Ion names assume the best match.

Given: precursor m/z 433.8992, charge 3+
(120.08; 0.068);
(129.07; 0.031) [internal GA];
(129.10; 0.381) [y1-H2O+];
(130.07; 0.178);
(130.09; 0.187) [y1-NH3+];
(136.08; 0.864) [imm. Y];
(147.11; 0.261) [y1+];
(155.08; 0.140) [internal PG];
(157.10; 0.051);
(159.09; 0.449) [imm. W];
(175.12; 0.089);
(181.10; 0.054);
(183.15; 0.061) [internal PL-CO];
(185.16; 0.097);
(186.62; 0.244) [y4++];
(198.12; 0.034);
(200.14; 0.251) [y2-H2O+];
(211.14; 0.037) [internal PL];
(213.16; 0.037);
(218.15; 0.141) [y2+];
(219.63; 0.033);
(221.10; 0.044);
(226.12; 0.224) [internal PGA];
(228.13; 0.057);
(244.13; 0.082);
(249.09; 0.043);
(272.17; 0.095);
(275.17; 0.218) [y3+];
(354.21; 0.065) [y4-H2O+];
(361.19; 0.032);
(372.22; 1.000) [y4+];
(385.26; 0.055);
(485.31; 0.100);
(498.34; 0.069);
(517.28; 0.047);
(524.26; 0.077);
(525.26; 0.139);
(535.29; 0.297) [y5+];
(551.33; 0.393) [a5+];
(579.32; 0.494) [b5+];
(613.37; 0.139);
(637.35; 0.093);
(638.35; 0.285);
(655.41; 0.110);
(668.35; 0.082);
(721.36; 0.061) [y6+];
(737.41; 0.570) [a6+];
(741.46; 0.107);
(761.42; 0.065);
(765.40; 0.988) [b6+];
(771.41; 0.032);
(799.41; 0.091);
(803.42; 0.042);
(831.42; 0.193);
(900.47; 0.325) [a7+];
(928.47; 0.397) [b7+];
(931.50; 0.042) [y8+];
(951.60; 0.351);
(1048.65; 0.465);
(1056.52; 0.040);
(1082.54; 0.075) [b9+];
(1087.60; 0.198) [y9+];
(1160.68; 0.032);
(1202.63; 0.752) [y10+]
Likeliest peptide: PDRPLWYPGAK
Estimated confidence: high, 99%
Mods: none; Theoretical neutral mass: 1298.6772 Da; Matched intensity: 72%; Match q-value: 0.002; Observed mass: 1298.676 Da; Residues whose order the peaks leave open: P4-L5

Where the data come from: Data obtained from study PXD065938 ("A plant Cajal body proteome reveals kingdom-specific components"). Species sampled: Nicotiana benthamiana. Recorded for this sample: material: leaf nuclear fractions and isolated Cajal bodies; extract: fluorescence-activated sorted nuclei and particles, crosslink reversed; method: label-free, Orbitrap Exploris 480, top20 HCD; pooled peak list. The enzyme used for digestion was trypsin. Where isotope peaks gave a fragment's charge, it was converted to its singly charged m/z.